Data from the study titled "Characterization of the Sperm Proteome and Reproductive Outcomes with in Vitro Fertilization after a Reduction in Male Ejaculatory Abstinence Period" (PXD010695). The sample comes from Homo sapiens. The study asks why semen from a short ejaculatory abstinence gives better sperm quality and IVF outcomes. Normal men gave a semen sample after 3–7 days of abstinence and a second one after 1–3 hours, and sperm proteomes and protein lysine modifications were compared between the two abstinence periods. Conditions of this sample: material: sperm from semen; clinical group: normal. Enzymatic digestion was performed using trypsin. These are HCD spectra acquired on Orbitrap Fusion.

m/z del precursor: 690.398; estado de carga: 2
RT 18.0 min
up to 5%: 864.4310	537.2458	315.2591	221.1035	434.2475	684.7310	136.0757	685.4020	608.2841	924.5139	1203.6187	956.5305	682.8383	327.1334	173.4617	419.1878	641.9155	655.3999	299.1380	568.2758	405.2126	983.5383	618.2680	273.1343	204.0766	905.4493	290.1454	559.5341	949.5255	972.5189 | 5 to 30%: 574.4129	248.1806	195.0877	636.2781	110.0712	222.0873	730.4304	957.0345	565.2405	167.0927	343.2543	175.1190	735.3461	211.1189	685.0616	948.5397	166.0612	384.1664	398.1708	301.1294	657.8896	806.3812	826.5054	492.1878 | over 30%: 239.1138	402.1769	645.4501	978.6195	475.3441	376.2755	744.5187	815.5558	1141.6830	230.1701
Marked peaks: imm H (110.0712), imm Y (136.0757), a2 (211.1189), b2-H2O (221.1035), whole tag (230.1701), b2 (239.1138), internal HY-CO (273.1343), internal YY-CO (299.1380), internal HY (301.1294), internal YY (327.1334), y1 (376.2755), b3-H2O (384.1664), internal YYA (398.1708), b3 (402.1769), internal YAVA (405.2126), y2 (475.3441), a4 (537.2458), b4 (565.2405), y3 (574.4129), a5 (608.2841), b5-H2O (618.2680), b5 (636.2781), y4 (645.4501), b6 (735.3461), y5 (744.5187), b7 (806.3812), y6 (815.5558), b8 (905.4493), y7 (978.6195), y8 (1141.6830)
Possible sequences: {"THYYAVAVVK[+229.1629]": "confident, 99%"}
Formula: C63[13C]4H103N14[15N]O16 | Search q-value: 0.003 | Precursor neutral mass: 1378.781 Da | Order not shown by the fragments: T1-H2